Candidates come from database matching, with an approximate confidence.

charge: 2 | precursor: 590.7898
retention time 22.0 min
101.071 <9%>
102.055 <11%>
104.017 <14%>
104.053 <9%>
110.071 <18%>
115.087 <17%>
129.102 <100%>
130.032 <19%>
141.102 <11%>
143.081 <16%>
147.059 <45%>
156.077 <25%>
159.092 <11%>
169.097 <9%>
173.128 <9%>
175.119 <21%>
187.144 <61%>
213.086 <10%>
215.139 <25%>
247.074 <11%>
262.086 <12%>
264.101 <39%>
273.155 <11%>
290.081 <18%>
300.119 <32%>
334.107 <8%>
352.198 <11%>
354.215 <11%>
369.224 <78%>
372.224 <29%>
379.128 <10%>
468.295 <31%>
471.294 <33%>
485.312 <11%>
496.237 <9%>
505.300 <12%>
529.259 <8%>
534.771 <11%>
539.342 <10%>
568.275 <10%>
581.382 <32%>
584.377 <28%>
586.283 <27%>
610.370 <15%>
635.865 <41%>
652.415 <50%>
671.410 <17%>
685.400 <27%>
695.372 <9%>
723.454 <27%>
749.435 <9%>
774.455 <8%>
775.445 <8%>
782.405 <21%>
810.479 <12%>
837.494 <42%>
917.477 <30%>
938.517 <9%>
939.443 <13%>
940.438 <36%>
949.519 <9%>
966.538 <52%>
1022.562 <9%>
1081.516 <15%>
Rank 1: SGKVVLSMDC[+71.0371]A - likely
Annotated peaks: 104.05 -> immonium M | 264.10 -> y2 | 273.16 -> b3 | 354.22 -> b4-18 | 372.22 -> b4 | 379.13 -> y3 | 471.29 -> b5 | 584.38 -> b6 | 671.41 -> b7 | 917.48 -> b9

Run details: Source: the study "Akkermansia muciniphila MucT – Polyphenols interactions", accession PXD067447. This sample is of Akkermansia muciniphila ATCC BAA-835 origin. Recorded for this sample: strain: MucT (ATCC BAA-835); material: cells; medium: basal medium; treatment: vehicle control; time: 21 h. Digestion was done with trypsin. Fragmentation by HCD; spectra measured on Orbitrap Exploris 480.